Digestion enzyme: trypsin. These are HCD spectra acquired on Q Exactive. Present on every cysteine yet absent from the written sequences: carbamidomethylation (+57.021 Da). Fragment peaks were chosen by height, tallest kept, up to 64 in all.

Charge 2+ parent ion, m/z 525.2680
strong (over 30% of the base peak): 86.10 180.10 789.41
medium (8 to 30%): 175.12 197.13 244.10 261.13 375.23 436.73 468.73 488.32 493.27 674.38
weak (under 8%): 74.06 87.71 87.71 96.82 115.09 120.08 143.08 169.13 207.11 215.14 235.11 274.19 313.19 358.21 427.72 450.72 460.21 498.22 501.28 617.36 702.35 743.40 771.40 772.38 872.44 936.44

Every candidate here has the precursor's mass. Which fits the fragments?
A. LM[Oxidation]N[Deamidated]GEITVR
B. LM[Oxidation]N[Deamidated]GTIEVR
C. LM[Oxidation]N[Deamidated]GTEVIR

A - LM[Oxidation]N[Deamidated]GEITVR.

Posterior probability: 0.99
Annotation: 175.12: y1, 274.19: y2, 375.23: y3, 488.32: y4, 617.36: y5, 674.38: y6, 789.41: y7, 936.44: y8, 468.73: y8^2, 261.13: b2, 358.21: y3-17, 771.40: y7-18, 772.38: y7-17, 872.44: y8-64, 436.73: y8-64^2, 460.21: y8-17^2, 197.13: b2-64, 498.22: b5-64, 493.27: p-64^2, 215.14: internal IT, 74.06: immonium T, 86.10: immonium L/I